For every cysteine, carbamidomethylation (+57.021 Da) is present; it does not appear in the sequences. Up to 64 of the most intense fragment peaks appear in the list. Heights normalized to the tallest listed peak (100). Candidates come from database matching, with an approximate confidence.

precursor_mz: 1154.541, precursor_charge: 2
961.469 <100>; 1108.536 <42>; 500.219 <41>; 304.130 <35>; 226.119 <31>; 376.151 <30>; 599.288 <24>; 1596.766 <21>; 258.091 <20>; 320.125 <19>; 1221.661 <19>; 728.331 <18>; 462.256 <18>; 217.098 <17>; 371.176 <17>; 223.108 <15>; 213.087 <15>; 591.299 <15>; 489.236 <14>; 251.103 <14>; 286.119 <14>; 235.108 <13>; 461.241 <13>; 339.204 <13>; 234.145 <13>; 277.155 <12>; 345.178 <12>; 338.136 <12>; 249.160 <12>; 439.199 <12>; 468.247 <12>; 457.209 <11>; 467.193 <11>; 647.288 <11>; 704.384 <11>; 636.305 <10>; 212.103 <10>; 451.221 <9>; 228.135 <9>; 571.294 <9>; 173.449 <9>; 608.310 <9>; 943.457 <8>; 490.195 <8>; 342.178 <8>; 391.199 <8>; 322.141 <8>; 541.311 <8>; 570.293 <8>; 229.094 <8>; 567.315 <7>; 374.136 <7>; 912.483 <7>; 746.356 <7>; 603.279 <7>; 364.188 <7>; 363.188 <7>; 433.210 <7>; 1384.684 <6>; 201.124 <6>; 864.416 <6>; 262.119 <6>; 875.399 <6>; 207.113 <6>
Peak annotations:
| m/z | ion |
|---|---|
| 234.145 | y2 +SK |
| 363.188 | y3 +E |
| 462.256 | y4 +V |
| 591.299 | y5 +E |
| 704.384 | y6 +L |
| 864.416 | y7 +C |
| 961.469 | y8 +P |
| 1108.536 | y9 +F |
| 1384.684 | y11 +YI |
| 1596.766 | y13 +PD |
| 235.108 | b2 +FS |
| 322.141 | b3 +S |
| 345.178 | y3-H2O |
| 943.457 | y8-H2O |
| 217.098 | b2-H2O |
| 304.130 | b3-H2O |
| 467.193 | b4-H2O |
| 207.113 | a2 |
| 320.125 | internal SSY-H2O |
| 338.136 | internal SSY |
| 364.188 | internal SYL |
| 371.176 | internal PCL |
| 376.151 | internal PDY |
| 391.199 | internal YLN |
| 451.221 | internal SSYL |
| 489.236 | internal PDYI |
| 490.195 | internal NPDY |
| 500.219 | internal PCLE |
| 599.288 | internal PCLEV |
| 636.305 | internal PDYIF |
| 728.331 | internal PCLEVE |
Peptide candidates:
1) FSSYLNPDYIFPCLEVESK - 99%
Formula: C107H154N22O33S
Bonds covered: 12 of 18
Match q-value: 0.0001
Organism: Fusobacterium nucleatum
Precursor neutral mass: 2307.067 Da
Order taken from the database: F1-S2, Y4-N6, P7-D8, Y9-I10, S18-K19

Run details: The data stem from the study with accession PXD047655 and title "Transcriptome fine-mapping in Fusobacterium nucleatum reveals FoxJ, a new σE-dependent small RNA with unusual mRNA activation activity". The sample was sourced from Fusobacterium nucleatum subsp. nucleatum ATCC 23726. The peptides result from digestion with trypsin. The instrument was Orbitrap Fusion, and the fragmentation method was HCD.